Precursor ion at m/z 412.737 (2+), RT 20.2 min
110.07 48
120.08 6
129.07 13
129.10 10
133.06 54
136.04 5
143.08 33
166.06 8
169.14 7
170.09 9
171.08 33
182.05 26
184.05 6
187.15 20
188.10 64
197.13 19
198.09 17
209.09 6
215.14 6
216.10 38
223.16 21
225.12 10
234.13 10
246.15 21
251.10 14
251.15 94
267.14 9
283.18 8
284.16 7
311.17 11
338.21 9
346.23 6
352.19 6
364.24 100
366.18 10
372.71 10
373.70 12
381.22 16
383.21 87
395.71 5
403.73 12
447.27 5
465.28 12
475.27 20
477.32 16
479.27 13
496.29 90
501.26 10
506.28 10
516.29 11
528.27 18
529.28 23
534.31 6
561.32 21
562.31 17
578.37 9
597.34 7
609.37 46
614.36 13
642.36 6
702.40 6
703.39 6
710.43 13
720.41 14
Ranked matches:
1. NTLIHIN - confident, 99%
Mods: none; Molecular formula: C36H61N11O11; Monoisotopic mass: 823.4552 Da; Explained intensity: 64%; Cleavages seen: 6 of 6; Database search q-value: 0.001; Residues the ladder does not order: none
Matched peaks:
110.07 48 immonium H
120.08 6 ?
129.07 13 ?
129.10 10 ?
133.06 54 y1
136.04 5 ?
143.08 33 ?
166.06 8 ?
169.14 7 ?
170.09 9 ?
171.08 33 ?
182.05 26 ?
184.05 6 ?
187.15 20 int(TL-CO)
188.10 64 a2
197.13 19 int(TL-H2O)
198.09 17 b2-H2O
209.09 6 ?
215.14 6 int(TL)
216.10 38 b2
223.16 21 int(IH-CO)
225.12 10 ?
234.13 10 ?
246.15 21 y2
251.10 14 ?
251.15 94 int(IH)
267.14 9 ?
283.18 8 ?
284.16 7 ?
311.17 11 b3-H2O
338.21 9 ?
346.23 6 ?
352.19 6 ?
364.24 100 int(LIH)
366.18 10 y3-NH3
372.71 10 ?
373.70 12 ?
381.22 16 ?
383.21 87 y3
395.71 5 ?
403.73 12 precursor-H2O(2+)
447.27 5 ?
465.28 12 int(TLIH)
475.27 20 ?
477.32 16 int(LIHI)
479.27 13 y4-NH3
496.29 90 y4
501.26 10 ?
506.28 10 ?
516.29 11 ?
528.27 18 ?
529.28 23 ?
534.31 6 ?
561.32 21 b5-H2O
562.31 17 ?
578.37 9 ?
597.34 7 ?
609.37 46 y5
614.36 13 ?
642.36 6 ?
702.40 6 ?
703.39 6 ?
710.43 13 y6
720.41 14 ?

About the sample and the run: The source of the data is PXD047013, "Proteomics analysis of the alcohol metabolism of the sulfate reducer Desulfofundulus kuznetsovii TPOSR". Sample origin: Desulfofundulus sp. TPOSR. Experimental condition: strain: TPOSR (DSM 110707); genome: GCF_011393055.1; material: cells; treatment: methanol (20 mM) as electron donor; time: mid-exponential phase. Digestion protease: trypsin. Data were collected with HCD fragmentation on Orbitrap Exploris 480.